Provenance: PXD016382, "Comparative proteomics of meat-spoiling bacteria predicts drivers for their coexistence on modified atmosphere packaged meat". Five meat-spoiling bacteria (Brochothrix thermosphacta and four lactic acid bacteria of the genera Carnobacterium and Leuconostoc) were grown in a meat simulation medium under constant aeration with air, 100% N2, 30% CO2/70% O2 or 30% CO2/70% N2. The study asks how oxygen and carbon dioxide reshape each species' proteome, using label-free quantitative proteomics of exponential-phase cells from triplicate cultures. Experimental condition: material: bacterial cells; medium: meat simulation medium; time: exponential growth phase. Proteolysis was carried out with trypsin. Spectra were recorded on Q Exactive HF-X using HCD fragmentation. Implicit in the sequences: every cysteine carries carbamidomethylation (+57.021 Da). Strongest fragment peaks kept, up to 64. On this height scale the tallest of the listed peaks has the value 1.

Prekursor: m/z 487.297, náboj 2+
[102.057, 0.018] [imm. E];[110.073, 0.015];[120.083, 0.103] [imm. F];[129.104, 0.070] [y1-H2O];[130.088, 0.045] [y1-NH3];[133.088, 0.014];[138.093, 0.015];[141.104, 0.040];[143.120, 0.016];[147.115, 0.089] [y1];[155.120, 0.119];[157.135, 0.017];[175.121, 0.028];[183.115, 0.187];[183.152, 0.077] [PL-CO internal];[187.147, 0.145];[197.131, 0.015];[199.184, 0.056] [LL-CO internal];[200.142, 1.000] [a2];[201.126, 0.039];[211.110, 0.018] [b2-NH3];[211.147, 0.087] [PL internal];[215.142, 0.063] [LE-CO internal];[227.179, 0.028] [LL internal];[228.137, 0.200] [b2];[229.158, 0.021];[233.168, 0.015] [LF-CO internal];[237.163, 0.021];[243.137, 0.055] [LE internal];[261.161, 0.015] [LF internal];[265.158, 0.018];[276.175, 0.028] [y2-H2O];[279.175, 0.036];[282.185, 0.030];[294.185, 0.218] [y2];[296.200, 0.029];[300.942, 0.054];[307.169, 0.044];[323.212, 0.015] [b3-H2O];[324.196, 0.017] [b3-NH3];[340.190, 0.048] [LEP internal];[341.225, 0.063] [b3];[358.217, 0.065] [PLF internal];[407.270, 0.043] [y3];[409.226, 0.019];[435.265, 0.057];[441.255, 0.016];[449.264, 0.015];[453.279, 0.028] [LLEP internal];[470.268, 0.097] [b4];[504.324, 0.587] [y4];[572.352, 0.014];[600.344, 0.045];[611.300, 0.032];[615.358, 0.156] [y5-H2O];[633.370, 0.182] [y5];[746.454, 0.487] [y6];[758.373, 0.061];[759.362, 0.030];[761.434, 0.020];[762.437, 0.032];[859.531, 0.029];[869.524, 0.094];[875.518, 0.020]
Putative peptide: NLLEPLFK
Confidence: 99%
Modifications: none; Elemental formula: C47H76N10O12; Theoretical neutral mass: 972.5644 Da; Explained intensity: 74%; Bonds covered: 6 of 7; Source protein: Helicase-exonuclease AddAB subunit AddB (addB, A0AAW9K0A0); Residues: 512-519; Organism: Carnobacterium maltaromaticum